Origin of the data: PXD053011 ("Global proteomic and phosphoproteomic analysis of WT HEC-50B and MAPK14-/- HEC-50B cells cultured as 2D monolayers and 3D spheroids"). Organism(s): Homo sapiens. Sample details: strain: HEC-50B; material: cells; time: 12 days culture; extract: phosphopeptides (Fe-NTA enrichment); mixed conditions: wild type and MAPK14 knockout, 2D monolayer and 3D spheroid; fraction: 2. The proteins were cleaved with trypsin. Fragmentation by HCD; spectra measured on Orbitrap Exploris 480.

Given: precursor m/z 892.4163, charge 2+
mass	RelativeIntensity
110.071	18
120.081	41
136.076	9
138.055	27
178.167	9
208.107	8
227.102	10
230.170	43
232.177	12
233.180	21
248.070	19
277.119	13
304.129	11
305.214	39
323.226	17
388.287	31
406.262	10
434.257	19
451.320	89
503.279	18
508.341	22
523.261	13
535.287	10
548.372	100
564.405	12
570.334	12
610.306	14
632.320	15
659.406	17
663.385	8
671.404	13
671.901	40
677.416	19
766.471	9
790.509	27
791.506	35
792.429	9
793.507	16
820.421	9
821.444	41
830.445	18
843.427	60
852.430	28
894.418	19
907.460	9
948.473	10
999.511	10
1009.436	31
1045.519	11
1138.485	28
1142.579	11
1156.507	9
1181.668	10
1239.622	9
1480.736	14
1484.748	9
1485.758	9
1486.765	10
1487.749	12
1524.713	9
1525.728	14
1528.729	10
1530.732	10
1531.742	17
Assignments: y1 451.320, y2 548.372, y3 677.416, y5 907.460, b1 434.257, y3-H2O 659.406, b2-H3PO4 503.279, b3-H3PO4 632.320, b5-H3PO4 894.418, b6-H3PO4 1009.436, b7-H3PO4 1138.485, a1 406.262, prec-H3PO4(2+) 843.427, imm. F 120.081, whole tag 305.214
Best candidate: (tmtpro)-ES(ph)EFDDEPK(tmtpro)
Confidence: 99%
Matched intensity: 40%
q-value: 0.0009
Protein: Thyroid hormone receptor-associated protein 3 (THRAP3, Q9Y2W1)
Position in protein: 443-451
Taxon: Homo sapiens
Neutral mass: 1782.818 Da